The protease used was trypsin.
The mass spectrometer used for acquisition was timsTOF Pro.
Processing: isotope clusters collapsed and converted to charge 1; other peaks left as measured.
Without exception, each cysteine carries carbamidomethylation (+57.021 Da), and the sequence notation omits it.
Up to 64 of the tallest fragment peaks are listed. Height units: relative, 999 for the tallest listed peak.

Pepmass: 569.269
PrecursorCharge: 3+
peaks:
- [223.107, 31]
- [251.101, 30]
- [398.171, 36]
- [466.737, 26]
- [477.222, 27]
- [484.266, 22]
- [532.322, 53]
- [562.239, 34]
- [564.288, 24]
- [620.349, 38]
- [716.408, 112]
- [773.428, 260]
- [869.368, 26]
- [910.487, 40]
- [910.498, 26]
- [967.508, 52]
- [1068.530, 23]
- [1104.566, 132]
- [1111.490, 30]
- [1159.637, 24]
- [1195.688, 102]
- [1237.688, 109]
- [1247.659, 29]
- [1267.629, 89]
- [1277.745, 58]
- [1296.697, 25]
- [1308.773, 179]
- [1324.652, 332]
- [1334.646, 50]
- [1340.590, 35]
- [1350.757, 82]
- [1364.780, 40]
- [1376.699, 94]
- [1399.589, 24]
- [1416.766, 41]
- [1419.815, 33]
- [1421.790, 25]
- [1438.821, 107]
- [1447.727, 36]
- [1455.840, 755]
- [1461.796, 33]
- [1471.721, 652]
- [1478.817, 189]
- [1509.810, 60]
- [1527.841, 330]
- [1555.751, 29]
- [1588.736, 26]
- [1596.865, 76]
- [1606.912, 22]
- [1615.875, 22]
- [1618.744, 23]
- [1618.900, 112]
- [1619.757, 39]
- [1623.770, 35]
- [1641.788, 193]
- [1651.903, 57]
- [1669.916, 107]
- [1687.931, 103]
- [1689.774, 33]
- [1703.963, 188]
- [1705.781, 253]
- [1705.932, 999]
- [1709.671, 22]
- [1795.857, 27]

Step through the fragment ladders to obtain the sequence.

The precursor m/z of 569.269 at charge 3+ translates to a neutral mass of 1704.785 Da.

We read the y series from the C-terminus, starting from water plus a proton (19.018):
y(n) 532.322: +513.304 = unidentified residues
y(n) 716.408: +184.086 = a mass that would fit P + S
y(n) 773.428: +57.020 = G
y(n) 910.487: +137.059 = H
y(n) 967.508: +57.021 = G
y(n) 1104.566: +137.058 = H
y(n) 1267.629: +163.063 = Y
y(n) 1324.652: +57.023 = G
y(n) 1471.721: +147.069 = F
y(n) 1618.744: +147.023 = M(+15.99)
Gap between the last y ion and the whole peptide (MH+): 87.05 = S

So far the sequence reads SM[Oxidation]FGYHGHG{184.086}{513.304}, with masses in place of the unread parts.

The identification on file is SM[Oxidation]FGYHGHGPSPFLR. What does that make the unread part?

PS accounts for the 184.086 gap (calc. 184.085).
PFLR accounts for the 513.304 gap (calc. 513.306).
The whole peptide comes to 1704.783 Da, against 1704.785 measured.

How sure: 99%
Ions assigned:
532.322 y4
716.408 y6
773.428 y7
910.487 y8
967.508 y9
1104.566 y10
1267.629 y11
1324.652 y12
1471.721 y13
1618.744 y14
869.368 b8-CH4SO
1705.781 precursor
1619.757 y14 isotope